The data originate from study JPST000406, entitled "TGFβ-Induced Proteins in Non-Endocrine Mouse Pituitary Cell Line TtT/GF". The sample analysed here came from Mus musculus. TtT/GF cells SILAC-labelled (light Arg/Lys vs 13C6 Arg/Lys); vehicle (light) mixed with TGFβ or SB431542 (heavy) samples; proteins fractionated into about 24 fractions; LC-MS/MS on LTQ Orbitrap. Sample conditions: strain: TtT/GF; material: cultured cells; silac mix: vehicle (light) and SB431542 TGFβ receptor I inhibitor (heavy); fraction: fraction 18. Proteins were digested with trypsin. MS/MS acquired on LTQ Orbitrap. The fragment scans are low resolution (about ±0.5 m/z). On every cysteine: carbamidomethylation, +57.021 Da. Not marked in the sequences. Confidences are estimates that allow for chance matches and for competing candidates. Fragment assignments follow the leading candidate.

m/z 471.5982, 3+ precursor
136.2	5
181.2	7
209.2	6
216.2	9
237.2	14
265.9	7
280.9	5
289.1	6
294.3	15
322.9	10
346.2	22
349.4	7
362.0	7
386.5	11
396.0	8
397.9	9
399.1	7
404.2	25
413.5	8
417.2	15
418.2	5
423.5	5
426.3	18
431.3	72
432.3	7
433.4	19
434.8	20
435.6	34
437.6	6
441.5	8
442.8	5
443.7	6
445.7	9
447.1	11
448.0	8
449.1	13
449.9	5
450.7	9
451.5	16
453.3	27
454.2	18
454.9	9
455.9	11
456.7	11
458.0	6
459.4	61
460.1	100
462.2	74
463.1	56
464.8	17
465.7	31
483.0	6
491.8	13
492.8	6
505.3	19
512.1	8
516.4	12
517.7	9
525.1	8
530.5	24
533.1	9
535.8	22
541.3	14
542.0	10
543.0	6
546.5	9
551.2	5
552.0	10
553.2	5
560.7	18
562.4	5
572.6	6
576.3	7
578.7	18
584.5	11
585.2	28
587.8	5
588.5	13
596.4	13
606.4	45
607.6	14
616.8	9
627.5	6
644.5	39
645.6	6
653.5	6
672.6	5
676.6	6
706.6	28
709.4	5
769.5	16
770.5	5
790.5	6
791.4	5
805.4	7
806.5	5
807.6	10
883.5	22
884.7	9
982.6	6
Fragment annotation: imm Y 136.2; y1 181.2; y2 294.3; y5^2 or y8^3 322.9; y3 431.3; y3 13C 432.3; b8-H2O^2 433.4; y7^2 454.9; p-H2O^3 465.7; b9^2 491.8; b5 505.3; y4 530.5; y9^2 533.1; b10^2 560.7; b6 606.4; b6 13C 607.6; b11^2 or y11-H2O^2 616.8; y5 644.5; y5 13C 645.6; b7 769.5; b7 13C 770.5; y6-NH3 790.5; y6 807.6; b8 883.5; b9 982.6
Proposed sequence: R(+6.02)GEVGTYNVHLR(+6.02), probability 99%
Modified residues: a heavy SILAC label on R1 and a heavy SILAC label on R12; Bond coverage: 8 of 11; Protein's organism: Mus musculus; Order not shown by the fragments: R1-E3, V4-G5